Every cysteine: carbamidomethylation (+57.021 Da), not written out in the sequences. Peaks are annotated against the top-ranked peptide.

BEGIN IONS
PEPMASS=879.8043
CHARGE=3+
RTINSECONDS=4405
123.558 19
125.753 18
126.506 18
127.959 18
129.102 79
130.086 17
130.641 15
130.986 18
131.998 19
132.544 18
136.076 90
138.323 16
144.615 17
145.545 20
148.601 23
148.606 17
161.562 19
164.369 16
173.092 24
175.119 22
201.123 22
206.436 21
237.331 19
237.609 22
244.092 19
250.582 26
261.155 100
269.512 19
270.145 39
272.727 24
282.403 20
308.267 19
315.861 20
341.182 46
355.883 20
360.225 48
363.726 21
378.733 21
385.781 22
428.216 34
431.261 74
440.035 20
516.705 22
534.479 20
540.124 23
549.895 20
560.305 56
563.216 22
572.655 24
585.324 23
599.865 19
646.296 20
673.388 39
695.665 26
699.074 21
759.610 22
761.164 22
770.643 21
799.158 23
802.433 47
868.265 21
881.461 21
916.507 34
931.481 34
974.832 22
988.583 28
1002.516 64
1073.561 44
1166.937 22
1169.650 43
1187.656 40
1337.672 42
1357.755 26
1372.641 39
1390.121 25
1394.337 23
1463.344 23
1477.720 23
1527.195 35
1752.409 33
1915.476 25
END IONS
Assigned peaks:
mz,ion
261.155,y(3) +GGK
360.225,y(4) +V
431.261,y(5) +A
560.305,y(6) +E
673.388,y(7) +I
802.433,y(8) +E
931.481,y(9) +E
1002.516,y(10) +A
1073.561,y(11) +A
1337.672,y(13) +YT
916.507,b(8)
1187.656,b(11) +LGT
129.102,y(1)-H2O
130.086,y(1)-NH3
1169.650,b(11)-H2O
585.324,b(11)-H2O++
136.076,imm(Y)
First choice: (+43.01)-TAQPHPKLLGTIYTAAEEIEAVGGK (0.75); TAQPHPK(+43.01)LLGTIYTAAEEIEAVGGK (0.20)
Localization is not certain.
From protein: Hydroxysteroid dehydrogenase-like protein 2 (HSDL2, Q6YN16); Species: Homo sapiens

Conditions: The sample was prepared from Homo sapiens. Conditions of this sample: clinical group: histologically normal; time: fetal; material: ovary; extract: basic reversed-phase peptide fractionation; method: basic reversed-phase fractionation, LTQ Orbitrap Elite; fraction: 19. The digestion used trypsin. Spectra were acquired by HCD fragmentation.